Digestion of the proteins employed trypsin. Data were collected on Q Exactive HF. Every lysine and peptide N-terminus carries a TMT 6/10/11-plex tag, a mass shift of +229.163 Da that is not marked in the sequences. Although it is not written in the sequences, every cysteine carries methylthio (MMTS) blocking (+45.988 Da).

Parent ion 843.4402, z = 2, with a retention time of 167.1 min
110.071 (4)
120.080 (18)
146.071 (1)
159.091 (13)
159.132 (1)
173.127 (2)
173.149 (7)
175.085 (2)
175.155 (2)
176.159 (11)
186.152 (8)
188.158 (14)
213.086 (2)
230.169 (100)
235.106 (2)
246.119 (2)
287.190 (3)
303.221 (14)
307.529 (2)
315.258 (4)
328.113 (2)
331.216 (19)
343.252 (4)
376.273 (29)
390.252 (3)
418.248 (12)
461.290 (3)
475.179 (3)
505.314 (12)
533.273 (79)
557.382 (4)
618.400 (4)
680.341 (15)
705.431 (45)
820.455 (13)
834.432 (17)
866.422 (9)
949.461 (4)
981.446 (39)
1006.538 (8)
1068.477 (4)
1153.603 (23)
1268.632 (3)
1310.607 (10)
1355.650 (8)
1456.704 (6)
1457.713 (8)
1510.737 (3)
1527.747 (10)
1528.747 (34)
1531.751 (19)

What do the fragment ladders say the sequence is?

Converting the precursor at m/z 843.4402 (2+) to neutral mass gives 1684.866 Da.

y series, reading in from the C-terminus, initial value water plus a proton (19.018):
y1 376.273: +357.255 = K(+229.16)
y2 505.314: +129.041 = E
y3 618.400: +113.086 = L/I
y4 705.431: +87.031 = S
y5 820.455: +115.024 = D
y6 1006.538: +186.083 = W
y7 1153.603: +147.065 = F
y8 1268.632: +115.029 = D
y9 1355.650: +87.018 = S
From the last y ion up to MH+: 330.22 = T with the terminal +229.16

The b series goes from the N-terminus, and its starting value is a proton (1.007):
b1 331.216: +330.209 = T with the terminal +229.16
b2 418.248: +87.032 = S
b3 533.273: +115.025 = D
b4 680.341: +147.068 = F
b5 866.422: +186.081 = W
b6 981.446: +115.024 = D
b7 1068.477: +87.031 = S
b9 1310.607: +242.130 = a gap (could be E + L/I, in either order)
Whole peptide (MH+, less water) minus the last b ion: 357.26 = K(+229.16)

TSDFWDSLEK matches; calculated mass 1684.871 Da. Telling L from I takes more than these masses.

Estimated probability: 99%
Peak labels: Imm-F = 120.080, Imm-W = 159.091, cleaved tag = 230.169, a1 = 303.221, b1 = 331.216, y1 = 376.273, a2 = 390.252, b2 = 418.248, y2 = 505.314, b3 = 533.273, y3 = 618.400, b4 = 680.341, y4 = 705.431, y5 = 820.455, precursor-H2O^2 = 834.432, b5 = 866.422, b6 = 981.446, y6 = 1006.538, b7 = 1068.477, y7 = 1153.603, y8 = 1268.632, b9 = 1310.607, y9 = 1355.650